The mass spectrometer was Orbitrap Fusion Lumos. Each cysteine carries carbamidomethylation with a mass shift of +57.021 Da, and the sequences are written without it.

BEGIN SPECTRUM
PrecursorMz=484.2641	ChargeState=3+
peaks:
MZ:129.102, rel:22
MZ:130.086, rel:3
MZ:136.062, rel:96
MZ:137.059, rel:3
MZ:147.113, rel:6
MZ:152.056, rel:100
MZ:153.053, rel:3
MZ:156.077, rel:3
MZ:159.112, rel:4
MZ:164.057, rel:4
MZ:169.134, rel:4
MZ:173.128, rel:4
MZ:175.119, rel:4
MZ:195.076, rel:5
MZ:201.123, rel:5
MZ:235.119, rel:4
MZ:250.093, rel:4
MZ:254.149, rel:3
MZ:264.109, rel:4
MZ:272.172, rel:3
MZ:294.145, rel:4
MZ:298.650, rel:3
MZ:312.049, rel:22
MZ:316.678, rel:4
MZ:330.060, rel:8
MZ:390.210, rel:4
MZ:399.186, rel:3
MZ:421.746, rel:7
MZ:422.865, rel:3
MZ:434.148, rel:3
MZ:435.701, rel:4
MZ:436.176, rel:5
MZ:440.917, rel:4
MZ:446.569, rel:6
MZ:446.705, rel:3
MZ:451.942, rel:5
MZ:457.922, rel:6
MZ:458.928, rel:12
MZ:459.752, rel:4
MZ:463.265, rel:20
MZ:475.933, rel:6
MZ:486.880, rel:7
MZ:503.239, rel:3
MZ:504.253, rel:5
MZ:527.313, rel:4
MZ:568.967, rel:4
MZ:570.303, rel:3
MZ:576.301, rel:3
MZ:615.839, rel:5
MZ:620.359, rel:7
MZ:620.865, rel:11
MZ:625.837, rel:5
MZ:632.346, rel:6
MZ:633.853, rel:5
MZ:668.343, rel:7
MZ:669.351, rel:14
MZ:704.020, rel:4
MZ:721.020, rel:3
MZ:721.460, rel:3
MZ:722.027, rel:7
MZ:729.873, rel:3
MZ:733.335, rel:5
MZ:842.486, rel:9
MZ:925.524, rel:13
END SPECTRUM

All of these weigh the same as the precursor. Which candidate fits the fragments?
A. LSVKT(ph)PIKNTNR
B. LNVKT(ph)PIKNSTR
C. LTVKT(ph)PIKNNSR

Answer: A (LSVKT(ph)PIKNTNR). How many b and y ions match? 11 for A, 2 for B and 2 for C.

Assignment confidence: almost certain, 99%
Ion assignments: y1 (175.119), y3 (390.210), y4 (504.253), y5 (632.346), y5++ (316.678), y7 (842.486), y7++ (421.746), y9++ (576.301), y10++ (625.837), y11++ (669.351), y11+++ (446.569), b2 (201.123), y8-H3PO4 (925.524), y8-H3PO4++ (463.265), y9-H3PO4++ (527.313), y11-H3PO4++ (620.359), b7-H3PO4 (721.460), a2 (173.128), y11-H3PO4++ M+1 (620.865)